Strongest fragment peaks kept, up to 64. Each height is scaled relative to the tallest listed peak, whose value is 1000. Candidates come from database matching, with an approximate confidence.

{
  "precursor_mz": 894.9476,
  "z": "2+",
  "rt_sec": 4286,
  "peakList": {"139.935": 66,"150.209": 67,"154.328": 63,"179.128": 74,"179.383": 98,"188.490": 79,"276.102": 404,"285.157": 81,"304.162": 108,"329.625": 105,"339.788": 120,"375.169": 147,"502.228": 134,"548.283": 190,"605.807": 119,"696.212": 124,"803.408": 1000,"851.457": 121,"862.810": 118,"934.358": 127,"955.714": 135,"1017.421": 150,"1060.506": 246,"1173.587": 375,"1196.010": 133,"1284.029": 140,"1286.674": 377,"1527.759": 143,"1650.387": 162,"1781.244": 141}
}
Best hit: SMGVQIIEQPGTPFER
P(correct): 99%
Monoisotopic mass: 1787.8876 Da | Matched intensity: 55% | Bonds covered: 8 of 15 | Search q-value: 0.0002 | Precursor neutral mass: 1787.881 Da
Fragment matches: y7 803.408, b3 276.102, y11 1286.674, y10 1173.587, y9 1060.506, y4 548.283, b4 375.169, y2 304.162, internal GVQ 285.157

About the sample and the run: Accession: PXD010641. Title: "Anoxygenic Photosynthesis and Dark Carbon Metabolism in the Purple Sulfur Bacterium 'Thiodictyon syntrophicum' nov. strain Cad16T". Source organism: Candidatus Thiodictyon syntrophicum str. Cad16. Conditions of this sample: strain: Cad16T; genome: GCA_002813775.1; material: cells from in situ dialysis bag culture; medium: autotrophic Pfennig's medium II; setting: Lake Cadagno chemocline, in situ. Protease: trypsin. Instrument and fragmentation method: Q Exactive, HCD.